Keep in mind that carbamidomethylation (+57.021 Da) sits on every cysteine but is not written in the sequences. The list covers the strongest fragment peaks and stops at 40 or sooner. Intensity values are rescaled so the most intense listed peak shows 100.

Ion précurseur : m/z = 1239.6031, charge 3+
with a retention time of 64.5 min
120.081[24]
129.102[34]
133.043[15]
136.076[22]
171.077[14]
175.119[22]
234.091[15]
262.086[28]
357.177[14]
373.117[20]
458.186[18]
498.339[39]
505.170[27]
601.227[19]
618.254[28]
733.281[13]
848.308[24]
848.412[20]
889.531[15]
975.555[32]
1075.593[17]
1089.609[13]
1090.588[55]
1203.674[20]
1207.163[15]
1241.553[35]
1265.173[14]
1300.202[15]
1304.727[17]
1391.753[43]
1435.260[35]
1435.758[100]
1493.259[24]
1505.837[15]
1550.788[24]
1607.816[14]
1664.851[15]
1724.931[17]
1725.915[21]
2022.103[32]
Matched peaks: 175.12 y1, 498.34 y4, 975.56 y8, 1090.59 y9, 1203.67 y10, 1304.73 y11, 1391.75 y12, 1724.93 y15, 2022.10 y18, 1075.59 y19++, 1435.26 y26++, 262.09 b2, 505.17 b4, 618.25 b5, 733.28 b6, 848.31 b7, 373.12 b3-H2O, 601.23 b5-NH3, 133.04 a1, 234.09 a2, 357.18 int(ENL), 458.19 int(NLDD), 136.08 imm(Y), 1435.76 y26++ 13C
Shortlist: {"CTENLDDPSSADVYKPSLGYISTLN(deam)SYNLPILR": "probable, 85%"}
Precursor error: -1.4 ppm
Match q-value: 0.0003

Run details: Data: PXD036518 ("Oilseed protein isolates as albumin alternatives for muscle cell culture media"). Sample conditions: organism: Brassica napus; material: rapeseed protein isolate; extract: alkaline extraction, acid precipitation, soluble at pH 7.2, ultrafiltration 3 kDa. Digestion was done with trypsin. The peptide ions were fragmented by HCD; the mass spectrometer was Orbitrap Exploris 480.